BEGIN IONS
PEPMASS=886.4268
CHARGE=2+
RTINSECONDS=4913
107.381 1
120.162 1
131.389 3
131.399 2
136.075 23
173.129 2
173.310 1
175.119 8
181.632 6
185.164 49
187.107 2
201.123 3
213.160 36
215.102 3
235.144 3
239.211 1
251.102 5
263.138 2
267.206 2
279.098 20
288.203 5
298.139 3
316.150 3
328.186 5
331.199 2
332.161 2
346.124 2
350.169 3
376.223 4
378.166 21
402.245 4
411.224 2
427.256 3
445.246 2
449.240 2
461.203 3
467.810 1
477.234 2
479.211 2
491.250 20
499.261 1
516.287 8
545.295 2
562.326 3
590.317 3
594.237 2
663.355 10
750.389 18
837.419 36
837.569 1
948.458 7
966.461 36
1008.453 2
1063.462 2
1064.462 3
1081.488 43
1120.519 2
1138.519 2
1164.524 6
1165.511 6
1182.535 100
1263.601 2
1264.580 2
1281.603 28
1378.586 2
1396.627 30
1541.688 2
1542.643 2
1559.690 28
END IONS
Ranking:
1) LVYDVTDESSFNNIR [0.99]
PTMs: none; Matched intensity: 91%; Bond coverage: 13 of 14; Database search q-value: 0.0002
Peak annotations:
| m/z | ion |
|---|---|
| 175.12 | y1+ |
| 288.20 | y2+ |
| 402.25 | y3+ |
| 516.29 | y4+ |
| 663.36 | y5+ |
| 750.39 | y6+ |
| 837.42 | y7+ |
| 966.46 | y8+ |
| 1081.49 | y9+ |
| 1182.54 | y10+ |
| 1281.60 | y11+ |
| 1396.63 | y12+ |
| 1559.69 | y13+ |
| 213.16 | b2+ |
| 376.22 | b3+ |
| 491.25 | b4+ |
| 590.32 | b5+ |
| 499.26 | y4-NH3+ |
| 948.46 | y8-H2O+ |
| 1064.46 | y9-NH3+ |
| 1164.52 | y10-H2O+ |
| 1165.51 | y10-NH3+ |
| 1263.60 | y11-H2O+ |
| 1264.58 | y11-NH3+ |
| 1541.69 | y13-H2O+ |
| 185.16 | a2+ |
| 173.13 | internal VT-CO |
| 187.11 | internal DV-CO |
| 201.12 | internal VT |
| 215.10 | internal DV |
| 235.14 | internal VY-CO |
| 251.10 | internal YD-CO |
| 263.14 | internal VY |
| 279.10 | internal YD |
| 298.14 | internal DVT-H2O |
| 316.15 | internal DVT |
| 346.12 | internal TDE |
| 378.17 | internal VYD |
| 477.23 | internal VYDV |
| 479.21 | internal YDVT |
| 136.08 | imm(Y) |

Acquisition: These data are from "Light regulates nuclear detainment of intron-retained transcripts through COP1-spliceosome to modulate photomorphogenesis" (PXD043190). Taxon: Arabidopsis thaliana. Conditions of this sample: genotype: DCS2 overexpression (YFP tag); treatment: immunoprecipitation bait DCS2 (YFP tag). Enzymatic digestion was performed using trypsin. Instrument: Orbitrap Fusion (fragmentation by HCD).